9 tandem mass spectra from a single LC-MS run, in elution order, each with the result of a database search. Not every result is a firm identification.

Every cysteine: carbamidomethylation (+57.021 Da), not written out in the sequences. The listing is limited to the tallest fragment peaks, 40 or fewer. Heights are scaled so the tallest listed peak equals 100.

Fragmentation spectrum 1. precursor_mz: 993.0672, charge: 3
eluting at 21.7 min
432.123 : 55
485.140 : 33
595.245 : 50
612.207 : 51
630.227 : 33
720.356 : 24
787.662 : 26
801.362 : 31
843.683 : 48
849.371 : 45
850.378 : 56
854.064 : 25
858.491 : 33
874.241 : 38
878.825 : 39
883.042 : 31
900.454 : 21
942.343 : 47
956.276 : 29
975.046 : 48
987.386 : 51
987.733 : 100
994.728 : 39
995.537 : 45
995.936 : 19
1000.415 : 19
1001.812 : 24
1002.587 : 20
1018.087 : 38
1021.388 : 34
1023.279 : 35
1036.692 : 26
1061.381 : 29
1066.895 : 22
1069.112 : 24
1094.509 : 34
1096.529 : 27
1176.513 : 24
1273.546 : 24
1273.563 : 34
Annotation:
432.123	b3
612.207	b5-H2O
987.386	parent-NH3+++
942.343	b16++
849.371	y23+++
1094.509	y10
1021.388	b18++
630.227	b5
956.276	b7-H2O
720.356	y6
1273.546	y23++
ID: Y[Phospho]STPTY[Phospho]TGGQSESHVQSASEDTVTER
Estimated confidence: low, 50%
Not ruled out: anything else [low, 50%]
Neutral mass: 2976.180 Da

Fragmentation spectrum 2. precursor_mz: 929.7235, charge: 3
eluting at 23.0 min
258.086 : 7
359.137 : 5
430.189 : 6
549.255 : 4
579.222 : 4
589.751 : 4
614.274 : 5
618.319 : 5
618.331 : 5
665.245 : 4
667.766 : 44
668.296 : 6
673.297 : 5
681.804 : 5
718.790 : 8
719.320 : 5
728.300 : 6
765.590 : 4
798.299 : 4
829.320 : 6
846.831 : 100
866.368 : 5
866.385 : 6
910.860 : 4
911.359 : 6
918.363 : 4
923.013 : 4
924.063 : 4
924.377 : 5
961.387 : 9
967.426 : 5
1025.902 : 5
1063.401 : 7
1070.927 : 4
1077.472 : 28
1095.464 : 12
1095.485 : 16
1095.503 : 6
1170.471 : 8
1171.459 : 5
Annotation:
846.831	y14++
667.766	y11++
1077.472	b11-H2O
1095.485	b11
961.387	y16++
1170.471	y20++
1063.401	y8
430.189	b5-H2O
911.359	y15++ isotope
1025.902	y17++
359.137	PCT internal
967.426	b10
866.368	b9
618.319	y5
719.320	b8-H2O
798.299	y13++
549.255	b6
910.860	y15++
ID: SSSSVTTSETQPCTPSSSDY[Phospho]SDLQR
Estimated confidence: moderate, 75%
Not ruled out: SSSSVTTSETQPCTPSSS[Phospho]DYSDLQR [very low, 15%]; anything else [very low, 10%]
The peaks do not settle the modification site.
Neutral mass: 2786.149 Da

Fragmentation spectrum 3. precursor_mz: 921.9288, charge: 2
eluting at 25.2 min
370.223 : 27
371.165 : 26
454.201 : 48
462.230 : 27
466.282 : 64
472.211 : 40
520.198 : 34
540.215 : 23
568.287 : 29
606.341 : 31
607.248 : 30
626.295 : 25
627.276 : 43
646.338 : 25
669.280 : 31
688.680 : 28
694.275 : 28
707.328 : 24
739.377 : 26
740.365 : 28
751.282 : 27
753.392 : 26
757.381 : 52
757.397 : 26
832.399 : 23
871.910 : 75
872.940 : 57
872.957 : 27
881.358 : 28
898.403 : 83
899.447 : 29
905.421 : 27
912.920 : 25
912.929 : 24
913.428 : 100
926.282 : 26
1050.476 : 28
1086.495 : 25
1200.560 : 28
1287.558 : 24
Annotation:
913.428	parent-NH3++
898.403	y8
872.940	parent-H3PO4++
757.381	b7
454.201	b4-H2O
627.276	b6-NH3
472.211	b4
881.358	y8-NH3
740.365	b7-NH3
739.377	b7-H2O
371.165	b3
626.295	b6-H2O
912.920	parent-H2O++
ID: QNQTTAISTPASSEIS[Phospho]K
Estimated confidence: very low, 30%
Not ruled out: QNQTTAISTPASS[Phospho]EISK [very low, 30%]; QNQTTAISTPAS[Phospho]SEISK [very low, 20%]; anything else [very low, 20%]
The peaks do not settle the modification site.
Neutral mass: 1841.843 Da

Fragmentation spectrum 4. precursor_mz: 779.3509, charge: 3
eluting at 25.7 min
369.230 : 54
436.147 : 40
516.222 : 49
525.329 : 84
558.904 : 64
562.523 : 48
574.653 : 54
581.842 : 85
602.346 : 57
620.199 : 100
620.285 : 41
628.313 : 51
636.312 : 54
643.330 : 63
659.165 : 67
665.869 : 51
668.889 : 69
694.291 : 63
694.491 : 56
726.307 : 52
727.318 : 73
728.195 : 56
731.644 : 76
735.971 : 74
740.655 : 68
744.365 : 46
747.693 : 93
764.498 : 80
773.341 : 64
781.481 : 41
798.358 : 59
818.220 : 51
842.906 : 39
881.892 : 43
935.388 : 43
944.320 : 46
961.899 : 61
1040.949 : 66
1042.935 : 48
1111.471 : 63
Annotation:
727.318	y19+++
1040.949	y18++
773.341	parent-H2O+++
694.291	y18+++
961.899	y16++
1042.935	b19-H2O++
744.365	b8
881.892	y15++
935.388	b17-NH3++
ID: VGVGTCGIADKPMTQY[Phospho]QDTSK
Estimated confidence: low, 50%
Not ruled out: anything else [low, 50%]
Neutral mass: 2335.031 Da

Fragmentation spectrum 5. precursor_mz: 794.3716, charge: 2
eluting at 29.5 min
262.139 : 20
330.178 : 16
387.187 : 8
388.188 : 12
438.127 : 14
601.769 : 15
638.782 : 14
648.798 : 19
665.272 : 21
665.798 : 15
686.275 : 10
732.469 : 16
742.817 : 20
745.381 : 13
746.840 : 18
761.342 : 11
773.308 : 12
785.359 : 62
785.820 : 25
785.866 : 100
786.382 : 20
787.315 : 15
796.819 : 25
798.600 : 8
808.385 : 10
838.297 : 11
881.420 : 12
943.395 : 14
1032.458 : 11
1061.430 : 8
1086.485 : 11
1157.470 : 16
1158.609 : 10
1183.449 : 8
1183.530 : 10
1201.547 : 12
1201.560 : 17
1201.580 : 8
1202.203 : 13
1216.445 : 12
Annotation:
785.866	parent-NH3++
785.359	parent-H2O++
665.798	y10++
745.381	parent-H3PO4++
1201.547	y9
388.188	y3-NH3
838.297	b6-H2O
1086.485	y8-H2O
1183.530	b9
387.187	b3
ID: EKEPEY[Phospho]TLLTER
Estimated confidence: high, 90%
Not ruled out: none
Neutral mass: 1586.729 Da

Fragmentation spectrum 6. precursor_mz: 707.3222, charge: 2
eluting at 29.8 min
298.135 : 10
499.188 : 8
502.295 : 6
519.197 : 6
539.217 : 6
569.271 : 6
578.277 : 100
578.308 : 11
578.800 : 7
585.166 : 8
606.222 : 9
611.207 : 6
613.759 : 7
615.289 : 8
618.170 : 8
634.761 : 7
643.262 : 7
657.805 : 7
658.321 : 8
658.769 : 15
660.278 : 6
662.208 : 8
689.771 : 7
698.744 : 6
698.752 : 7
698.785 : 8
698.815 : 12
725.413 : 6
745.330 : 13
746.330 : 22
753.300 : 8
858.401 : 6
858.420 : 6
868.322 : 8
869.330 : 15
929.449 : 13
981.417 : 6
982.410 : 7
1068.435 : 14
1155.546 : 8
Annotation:
578.277	y10++
745.330	y6
929.449	y8
1155.546	y10
569.271	y10-H2O++
502.295	y5
858.420	y7
ID: EEPEALY[Phospho]AAVNK
Estimated confidence: high, 90%
Not ruled out: none
Neutral mass: 1412.630 Da

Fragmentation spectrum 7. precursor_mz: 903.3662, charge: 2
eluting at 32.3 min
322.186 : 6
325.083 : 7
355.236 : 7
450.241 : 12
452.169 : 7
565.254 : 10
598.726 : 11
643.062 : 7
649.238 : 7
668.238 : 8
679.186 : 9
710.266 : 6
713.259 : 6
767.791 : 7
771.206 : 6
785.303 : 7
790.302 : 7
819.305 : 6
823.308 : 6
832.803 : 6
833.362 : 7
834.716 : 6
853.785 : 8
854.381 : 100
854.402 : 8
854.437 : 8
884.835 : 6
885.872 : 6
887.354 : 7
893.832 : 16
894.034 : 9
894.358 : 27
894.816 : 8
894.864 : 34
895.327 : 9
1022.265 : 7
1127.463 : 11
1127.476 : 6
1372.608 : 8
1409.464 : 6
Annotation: no ion series assigned
ID: unassigned
Neutral mass: 1804.718 Da

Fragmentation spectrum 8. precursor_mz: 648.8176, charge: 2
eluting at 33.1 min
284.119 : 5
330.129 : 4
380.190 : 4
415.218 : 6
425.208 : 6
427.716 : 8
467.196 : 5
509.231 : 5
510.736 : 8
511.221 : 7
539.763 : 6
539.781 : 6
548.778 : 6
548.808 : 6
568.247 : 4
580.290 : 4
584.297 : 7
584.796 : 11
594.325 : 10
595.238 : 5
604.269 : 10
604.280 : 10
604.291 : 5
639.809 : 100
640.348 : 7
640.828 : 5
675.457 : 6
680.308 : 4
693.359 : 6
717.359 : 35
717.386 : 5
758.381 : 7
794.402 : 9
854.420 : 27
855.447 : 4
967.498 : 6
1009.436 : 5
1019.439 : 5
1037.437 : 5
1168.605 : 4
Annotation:
639.809	parent-H2O++
717.359	y5
854.420	y6
604.269	y4
794.402	b7
427.716	y6++
584.297	y9++
967.498	y7
693.359	b6
425.208	b4-H2O
548.778	y8++
539.763	y8-H2O++
1019.439	b8-H2O
1009.436	a8
1037.437	b8
330.129	b3
ID: EAELHLTY[Phospho]LK
Estimated confidence: very high, 99%
Not ruled out: none
Neutral mass: 1295.621 Da

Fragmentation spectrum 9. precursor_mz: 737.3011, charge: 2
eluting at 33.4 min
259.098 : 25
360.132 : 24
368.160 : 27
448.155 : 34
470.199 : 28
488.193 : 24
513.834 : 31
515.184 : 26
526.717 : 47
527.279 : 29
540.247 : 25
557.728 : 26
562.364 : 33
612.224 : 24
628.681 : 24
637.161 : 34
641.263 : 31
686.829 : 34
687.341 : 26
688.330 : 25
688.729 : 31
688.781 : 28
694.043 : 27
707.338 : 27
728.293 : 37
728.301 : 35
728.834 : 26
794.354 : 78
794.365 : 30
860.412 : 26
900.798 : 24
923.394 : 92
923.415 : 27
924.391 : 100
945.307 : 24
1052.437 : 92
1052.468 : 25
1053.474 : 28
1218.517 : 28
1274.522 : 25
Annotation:
924.391	y7 isotope
1052.437	y8
923.394	y7
794.354	y6
526.717	y8++
728.293	parent-H2O++
ID: SNGYEEAY[Phospho]SVFK
Estimated confidence: moderate, 80%
Not ruled out: SNGYEEAYS[Phospho]VFK [very low, 10%]
The peaks do not settle the modification site.
Neutral mass: 1472.588 Da

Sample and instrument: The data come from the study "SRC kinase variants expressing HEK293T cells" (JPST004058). The sample derives from Homo sapiens. Conditions of this sample: strain: HEK293T; material: cell lysate; extract: TiO2 phosphopeptide enrichment. Digestion protease: trypsin.